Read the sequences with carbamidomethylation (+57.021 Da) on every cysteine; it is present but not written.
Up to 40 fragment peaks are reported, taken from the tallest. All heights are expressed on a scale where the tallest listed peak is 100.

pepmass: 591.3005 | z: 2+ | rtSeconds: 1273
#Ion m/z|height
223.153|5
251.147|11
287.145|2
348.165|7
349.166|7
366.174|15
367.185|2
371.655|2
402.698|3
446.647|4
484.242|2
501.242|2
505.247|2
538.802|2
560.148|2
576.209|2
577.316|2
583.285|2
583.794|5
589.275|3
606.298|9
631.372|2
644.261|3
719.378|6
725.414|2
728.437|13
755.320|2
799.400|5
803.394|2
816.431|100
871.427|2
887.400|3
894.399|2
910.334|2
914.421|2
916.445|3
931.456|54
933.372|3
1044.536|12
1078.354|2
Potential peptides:
#1 HIDPLTGCLR (confident, 99%)
Calculated mass: 1180.6023 Da
Precursor mass error: -13.4 ppm
Intensity explained: 75%
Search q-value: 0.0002
Precursor neutral mass: 1180.586 Da
Residues the ladder does not order: G7-C8, L9-R10
Annotation: 223.153 -> a_2, 251.147 -> b_2, 348.165 -> b_3-H2O, 366.174 -> b_3, 505.247 -> y_4, 589.275 -> y_5-NH3, 606.298 -> y_5, 719.378 -> y_6, 799.400 -> y_7-NH3, 816.431 -> y_7, 894.399 -> b_8, 914.421 -> y_8-NH3, 931.456 -> y_8, 1044.536 -> y_9

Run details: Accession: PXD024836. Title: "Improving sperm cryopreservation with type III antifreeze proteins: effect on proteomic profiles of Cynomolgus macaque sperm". Conditions of this sample: organism: Macaca fascicularis; material: sperm. For digestion, trypsin was used. Which instrument? timsTOF Pro.